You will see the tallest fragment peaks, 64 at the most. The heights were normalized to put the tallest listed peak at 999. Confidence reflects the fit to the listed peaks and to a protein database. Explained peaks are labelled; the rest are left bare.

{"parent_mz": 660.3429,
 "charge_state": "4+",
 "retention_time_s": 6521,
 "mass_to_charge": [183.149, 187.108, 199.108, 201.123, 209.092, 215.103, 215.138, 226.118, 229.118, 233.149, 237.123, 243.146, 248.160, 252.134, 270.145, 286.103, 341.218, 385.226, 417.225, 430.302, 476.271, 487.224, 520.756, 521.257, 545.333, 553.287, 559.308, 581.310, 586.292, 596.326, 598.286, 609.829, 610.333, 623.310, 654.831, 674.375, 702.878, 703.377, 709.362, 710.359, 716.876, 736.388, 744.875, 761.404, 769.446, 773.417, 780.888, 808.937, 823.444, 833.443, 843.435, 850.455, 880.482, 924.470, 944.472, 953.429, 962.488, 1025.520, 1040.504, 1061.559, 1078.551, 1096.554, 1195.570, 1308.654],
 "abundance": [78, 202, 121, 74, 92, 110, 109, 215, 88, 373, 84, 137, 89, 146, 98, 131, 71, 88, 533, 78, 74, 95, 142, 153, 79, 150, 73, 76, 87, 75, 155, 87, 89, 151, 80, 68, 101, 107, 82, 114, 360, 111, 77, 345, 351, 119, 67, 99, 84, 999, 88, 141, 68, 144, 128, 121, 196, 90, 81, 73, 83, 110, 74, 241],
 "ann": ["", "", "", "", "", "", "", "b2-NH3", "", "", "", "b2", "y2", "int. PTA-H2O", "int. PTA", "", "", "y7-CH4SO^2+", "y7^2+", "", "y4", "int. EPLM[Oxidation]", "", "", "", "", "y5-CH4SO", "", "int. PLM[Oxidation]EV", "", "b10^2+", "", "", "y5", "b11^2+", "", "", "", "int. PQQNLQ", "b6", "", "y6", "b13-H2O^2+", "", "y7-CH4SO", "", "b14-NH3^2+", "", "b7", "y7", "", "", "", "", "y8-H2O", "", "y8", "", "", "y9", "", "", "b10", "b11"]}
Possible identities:
#1 NKPQQNLQEDLPTAVEPLM[Oxidation]EVTK | 99%
Modified residues: oxidation on M19; Molecular formula: C113H188N30O40S; Calculated monoisotopic mass: 2637.3320 Da; Precursor error: +4.0 ppm; Taxon: Homo sapiens; Precursor neutral mass: 2637.342 Da; Order not shown by the fragments: N1-K2, P3-N6, Q8-D10, P12-A14, E20-V21, T22-K23

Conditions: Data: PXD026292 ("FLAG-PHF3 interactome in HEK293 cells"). Species of origin: Homo sapiens. Recorded for this sample: strain: HEK293T; material: cells (anti-FLAG immunoprecipitate); time: 48 h after transfection. Digestion was done with trypsin. Instrument and fragmentation method: Q Exactive, HCD.